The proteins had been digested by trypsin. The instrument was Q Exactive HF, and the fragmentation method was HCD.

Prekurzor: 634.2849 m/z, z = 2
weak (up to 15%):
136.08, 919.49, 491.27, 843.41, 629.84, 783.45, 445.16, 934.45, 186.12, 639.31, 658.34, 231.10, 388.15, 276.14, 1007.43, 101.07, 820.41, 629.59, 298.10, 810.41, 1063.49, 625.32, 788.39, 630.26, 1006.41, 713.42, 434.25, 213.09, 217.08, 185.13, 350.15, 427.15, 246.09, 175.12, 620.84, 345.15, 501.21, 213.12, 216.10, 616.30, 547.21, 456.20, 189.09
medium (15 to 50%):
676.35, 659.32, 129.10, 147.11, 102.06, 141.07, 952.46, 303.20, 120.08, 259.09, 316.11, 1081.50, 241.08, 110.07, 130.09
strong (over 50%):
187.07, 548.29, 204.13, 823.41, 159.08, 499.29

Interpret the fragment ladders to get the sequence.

In neutral form, the 2+ precursor at m/z 634.2849 has a mass of 1266.555 Da.

y ladder, read from the C-terminal end, beginning with water plus a proton (19.018):
y1 147.11: +128.09 = K
y2 204.13: +57.02 = G
y3 303.20: +99.07 = V
y4 434.25: +131.05 = M
y5 491.27: +57.02 = G
y6 548.29: +57.02 = G
y7 676.35: +128.06 = Q
y8 823.41: +147.06 = F
y9 952.46: +129.05 = E
y10 1081.50: +129.04 = E
Gap between the last y ion and the whole peptide (MH+): 186.06 = a gap that may be W, or A + D, or E + G (this step gives no order)

In the b series, reading runs from the N-terminus and begins at a proton (1.007):
b? 187.07: +186.06 = a gap that may be W, or A + D, or E + G (this step gives no order)
b? 316.11: +129.04 = E
b? 445.16: +129.05 = E

These steps get as far as <186.06>EEFQGGMVGK, leaving the gaps open.

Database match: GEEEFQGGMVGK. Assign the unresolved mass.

- GE: calculated 186.064, observed 186.06
Peptide mass: 1266.555 Da (calculated).

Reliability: 0.99
Assigned peaks:
- y1, 147.11
- y2, 204.13
- y3, 303.20
- y4, 434.25
- y5, 491.27
- y6, 548.29
- y7, 676.35
- y8, 823.41
- y9, 952.46
- y10, 1081.50
- b2, 187.07
- b3, 316.11
- b4, 445.16
- y1-H2O, 129.10
- y1-NH3, 130.09
- y2-H2O, 186.12
- y7-NH3, 659.32
- y9-H2O, 934.45
- y10-H2O, 1063.49
- b3-H2O, 298.10
- b4-H2O, 427.15
- a2, 159.08
- internal EE-H2O, 241.08
- internal GGM, 246.09
- internal EE, 259.09
- internal FQ, 276.14
- immonium Q, 101.07
- immonium E, 102.06
- immonium F, 120.08